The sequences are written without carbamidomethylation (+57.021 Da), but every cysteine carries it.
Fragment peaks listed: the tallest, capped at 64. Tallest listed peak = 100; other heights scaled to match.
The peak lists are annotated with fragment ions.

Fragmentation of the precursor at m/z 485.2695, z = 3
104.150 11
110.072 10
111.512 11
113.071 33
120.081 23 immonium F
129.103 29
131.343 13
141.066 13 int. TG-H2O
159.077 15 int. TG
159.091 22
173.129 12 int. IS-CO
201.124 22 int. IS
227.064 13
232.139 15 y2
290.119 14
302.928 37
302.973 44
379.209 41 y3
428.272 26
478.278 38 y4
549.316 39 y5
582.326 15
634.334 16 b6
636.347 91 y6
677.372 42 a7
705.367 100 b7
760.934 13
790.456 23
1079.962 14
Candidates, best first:
* FRTATGAISAVFGR (99%)
Elemental formula: C65H104N20O18
Monoisotopic mass: 1452.7837 Da
Intensity explained: 59%
Source protein: Transformation/transcription domain-associated protein (TRRAP, Q9Y4A5)
Location: 2061-2074
Neutral mass: 1452.787 Da
Residues the ladder does not order: F1-G6, G13-R14

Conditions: The sample analysed here came from Homo sapiens. Sample details: strain: HEK293; material: cells; extract: FLAG immunoprecipitation. The digesting enzyme was trypsin. Instrument: Q Exactive HF (fragmentation by HCD).